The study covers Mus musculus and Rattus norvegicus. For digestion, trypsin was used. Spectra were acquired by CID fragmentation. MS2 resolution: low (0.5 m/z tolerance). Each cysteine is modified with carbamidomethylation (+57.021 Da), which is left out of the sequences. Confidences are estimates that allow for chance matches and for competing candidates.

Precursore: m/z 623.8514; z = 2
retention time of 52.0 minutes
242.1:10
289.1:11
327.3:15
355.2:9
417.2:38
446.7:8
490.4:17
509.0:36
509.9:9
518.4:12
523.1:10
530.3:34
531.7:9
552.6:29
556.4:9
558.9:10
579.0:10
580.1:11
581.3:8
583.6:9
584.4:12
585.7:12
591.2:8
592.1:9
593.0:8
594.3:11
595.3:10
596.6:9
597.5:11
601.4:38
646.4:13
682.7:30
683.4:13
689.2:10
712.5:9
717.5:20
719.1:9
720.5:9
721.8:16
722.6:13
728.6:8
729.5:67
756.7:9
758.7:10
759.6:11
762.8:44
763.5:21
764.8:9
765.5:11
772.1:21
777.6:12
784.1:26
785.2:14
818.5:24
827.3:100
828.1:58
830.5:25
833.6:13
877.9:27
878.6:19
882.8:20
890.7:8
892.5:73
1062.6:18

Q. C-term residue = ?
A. R, that is, arginine.

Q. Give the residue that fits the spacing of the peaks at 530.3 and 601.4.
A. A difference of 71.1 is observed; it matches alanine (A), residue mass 71.0.

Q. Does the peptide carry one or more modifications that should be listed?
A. None.

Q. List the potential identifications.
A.
- ALGLYQALQNR - very strong

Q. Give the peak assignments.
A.
289.1 y2 +NR
417.2 y3 +Q
530.3 y4 +L
601.4 y5 +A
729.5 y6 +Q
892.5 y7 +Y
1062.6 y9 +GL
242.1 b3 +ALG
355.2 b4 +L
518.4 b5 +Y
646.4 b6 +Q
717.5 b7 +A
830.5 b8 +L
327.3 a4

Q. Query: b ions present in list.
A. b3, b4, b5, b6, b7 and b8.

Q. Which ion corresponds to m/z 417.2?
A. m/z 417.2: y3, the last 3 residues (QNR), charge 1+.

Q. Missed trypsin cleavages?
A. It has none.

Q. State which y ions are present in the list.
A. y2, y3, y4, y5, y6, y7 and y9.